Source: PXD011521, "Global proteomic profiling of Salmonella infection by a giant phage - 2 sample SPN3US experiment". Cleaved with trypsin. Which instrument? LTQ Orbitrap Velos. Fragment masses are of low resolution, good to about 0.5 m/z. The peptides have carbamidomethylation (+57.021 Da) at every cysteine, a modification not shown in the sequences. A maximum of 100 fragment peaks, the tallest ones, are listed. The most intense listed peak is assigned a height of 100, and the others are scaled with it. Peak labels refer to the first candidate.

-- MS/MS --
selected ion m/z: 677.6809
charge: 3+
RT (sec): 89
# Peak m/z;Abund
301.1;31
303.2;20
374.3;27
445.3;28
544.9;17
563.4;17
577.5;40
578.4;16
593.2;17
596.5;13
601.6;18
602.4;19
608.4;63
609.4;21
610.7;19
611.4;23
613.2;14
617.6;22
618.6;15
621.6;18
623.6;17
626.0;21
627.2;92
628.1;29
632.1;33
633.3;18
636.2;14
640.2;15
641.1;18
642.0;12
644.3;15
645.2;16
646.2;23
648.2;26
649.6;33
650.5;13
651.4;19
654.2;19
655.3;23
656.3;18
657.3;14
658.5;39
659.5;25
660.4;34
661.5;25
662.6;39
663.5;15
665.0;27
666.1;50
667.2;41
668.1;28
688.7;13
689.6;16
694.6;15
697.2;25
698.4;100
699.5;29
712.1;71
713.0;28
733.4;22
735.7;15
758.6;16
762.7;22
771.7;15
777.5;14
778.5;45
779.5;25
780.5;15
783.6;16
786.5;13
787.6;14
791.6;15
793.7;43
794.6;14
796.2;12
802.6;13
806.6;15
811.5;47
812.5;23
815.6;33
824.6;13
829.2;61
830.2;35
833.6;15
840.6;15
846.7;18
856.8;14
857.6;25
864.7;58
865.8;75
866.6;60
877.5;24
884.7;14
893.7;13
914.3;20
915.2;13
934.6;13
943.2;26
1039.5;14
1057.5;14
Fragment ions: 698.4 (y6) | 811.5 (y7 +I) | 544.9 (y9++ +NY) | 815.6 (y13++) | 301.1 (b2 +YH) | 644.3 (b5 +TLE) | 1057.5 (b8 +WLN) | 943.2 (b15++) | 658.5 (b10-H2O++) | 699.5 (y6 iso1) | 812.5 (y7 iso1)
Candidates, best first:
  YHTLEWLNYIATELHK | 0.99
Theoretical neutral mass: 2030.0262 Da
Precursor error: -2.6 ppm
Intensity explained: 15%
Cleavages seen: 8 of 15
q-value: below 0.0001
Precursor neutral mass: 2030.021 Da